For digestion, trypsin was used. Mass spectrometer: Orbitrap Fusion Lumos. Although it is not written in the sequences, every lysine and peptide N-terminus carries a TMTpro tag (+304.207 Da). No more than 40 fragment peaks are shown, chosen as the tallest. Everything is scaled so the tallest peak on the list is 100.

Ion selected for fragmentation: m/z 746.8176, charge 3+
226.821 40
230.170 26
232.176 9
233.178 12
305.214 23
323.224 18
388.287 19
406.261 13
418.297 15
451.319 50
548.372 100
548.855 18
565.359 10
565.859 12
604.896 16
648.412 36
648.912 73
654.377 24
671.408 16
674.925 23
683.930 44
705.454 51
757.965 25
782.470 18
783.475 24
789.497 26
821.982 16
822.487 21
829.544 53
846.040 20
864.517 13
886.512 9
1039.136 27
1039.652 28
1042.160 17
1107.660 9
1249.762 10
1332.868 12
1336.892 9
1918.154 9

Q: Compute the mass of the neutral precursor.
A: With 1.00728 as the proton mass, (m/z − 1.00728) × 3 = 2237.431 Da.

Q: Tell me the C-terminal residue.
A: Lysine, K.

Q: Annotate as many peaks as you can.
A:
305.21: whole tag
406.26: b(1)
451.32: y(1)
548.37: y(2)
648.91: b(6)^2+
654.38: b(3)
705.45: b(7)^2+
789.50: b(9)^2+
829.54: y(5)
846.04: b(10)^2+
864.52: b(5)

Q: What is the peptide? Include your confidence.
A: TFTPIKLPALPK
Certainty: 99%

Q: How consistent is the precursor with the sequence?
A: Compared with the calculated m/z (746.8184), the error amounts to -1.0 ppm.